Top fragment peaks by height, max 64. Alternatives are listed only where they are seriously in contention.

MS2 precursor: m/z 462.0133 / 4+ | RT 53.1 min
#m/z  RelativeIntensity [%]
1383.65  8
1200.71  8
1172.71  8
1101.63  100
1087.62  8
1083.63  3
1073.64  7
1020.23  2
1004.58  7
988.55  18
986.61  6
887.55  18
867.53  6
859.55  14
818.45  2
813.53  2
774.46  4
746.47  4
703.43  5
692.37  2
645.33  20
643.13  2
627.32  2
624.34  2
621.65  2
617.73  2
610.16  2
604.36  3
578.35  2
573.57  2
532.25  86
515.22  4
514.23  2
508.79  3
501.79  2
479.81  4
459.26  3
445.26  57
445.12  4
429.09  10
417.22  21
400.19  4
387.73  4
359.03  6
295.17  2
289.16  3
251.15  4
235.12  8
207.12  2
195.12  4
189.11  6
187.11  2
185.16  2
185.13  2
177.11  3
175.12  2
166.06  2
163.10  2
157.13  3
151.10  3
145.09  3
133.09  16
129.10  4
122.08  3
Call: PHAGKLVAIVDVIDQNR (99%)
Modifications: none; Molecular formula: C81H137N25O24; Monoisotopic mass: 1844.0268 Da; Precursor mass error: -1.5 ppm; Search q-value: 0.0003; Organism: Bos taurus; Residues whose order the peaks leave open: P1-H2, A3-L6
Annotation: b11 at 1101.63, y4 at 532.25, y3 at 417.22, y5 at 645.33, b9 at 887.55, a9 at 859.55, a12 at 1172.71, b2 at 235.12, b12 at 1200.71, a11 at 1073.64, b10 at 986.61, b7 at 703.43, y4-NH3 at 515.22, y3-NH3 at 400.19, b8(2+) at 387.73, a8 at 746.47, b8 at 774.46, y2(2+) at 145.09, y2 at 289.16, b11-H2O at 1083.63, internal AI-CO at 157.13, b6 at 604.36, y4-H2O at 514.23, y1 at 175.12, a2 at 207.12, y5-H2O at 627.32, internal AI at 185.13

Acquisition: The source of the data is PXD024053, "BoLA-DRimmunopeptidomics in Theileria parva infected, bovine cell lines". Sample organism: Bos taurus. Sample preparation did not include digestion with a protease.